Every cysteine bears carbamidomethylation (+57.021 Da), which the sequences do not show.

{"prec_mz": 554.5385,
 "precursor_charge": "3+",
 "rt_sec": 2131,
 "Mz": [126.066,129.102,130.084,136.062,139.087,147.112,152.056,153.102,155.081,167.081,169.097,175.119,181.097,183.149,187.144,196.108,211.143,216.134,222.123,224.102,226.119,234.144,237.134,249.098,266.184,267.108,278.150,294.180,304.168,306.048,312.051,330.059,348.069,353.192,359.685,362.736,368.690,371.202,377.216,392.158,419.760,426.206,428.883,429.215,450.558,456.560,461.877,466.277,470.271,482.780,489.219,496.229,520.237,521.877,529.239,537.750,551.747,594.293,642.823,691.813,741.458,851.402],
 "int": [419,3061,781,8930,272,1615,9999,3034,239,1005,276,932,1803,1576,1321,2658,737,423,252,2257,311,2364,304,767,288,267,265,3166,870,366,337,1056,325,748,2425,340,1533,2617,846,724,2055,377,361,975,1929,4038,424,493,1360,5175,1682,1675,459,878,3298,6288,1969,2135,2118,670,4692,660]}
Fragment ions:
| m/z | ion |
|---|---|
| 129.102 | y1-H2O |
| 130.084 | y1-NH3 |
| 147.112 | y1 |
| 181.097 | b2-H3PO4 |
| 216.134 | y2-H2O |
| 234.144 | y2 |
| 294.180 | b3-H3PO4 |
| 304.168 | y5 2+ |
| 353.192 | y3-H2O |
| 359.685 | y6-H2O 2+ |
| 368.690 | y6 2+ |
| 371.202 | y3 |
| 392.158 | b3 |
| 426.206 | y7 2+ |
| 470.271 | y4 |
| 496.229 | y9-H3PO4 2+ |
| 521.877 | p-H3PO4 3+ |
| 691.813 | y12-H3PO4 2+ |
| 851.402 | y7 |
Peptide matches:
* T[+79.9663]PLT[+79.9663]S[+79.9663]ADEHVHSK, 98%
Modified residues: phosphorylation on T1, phosphorylation on T4 and phosphorylation on S5
Elemental formula: C60H99N18O31P3
Intensity explained: 26%
Bonds covered: 8 of 12
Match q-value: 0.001
Residues the ladder does not order: T1-L3, T4-A6

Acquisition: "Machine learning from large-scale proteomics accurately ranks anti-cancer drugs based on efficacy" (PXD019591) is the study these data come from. The sample was taken from Homo sapiens. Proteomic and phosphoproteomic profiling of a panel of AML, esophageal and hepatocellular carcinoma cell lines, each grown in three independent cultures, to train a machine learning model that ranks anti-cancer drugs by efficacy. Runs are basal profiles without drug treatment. Recorded for this sample: material: cancer cell line. Digest: trypsin. Instrument = Q Exactive Plus.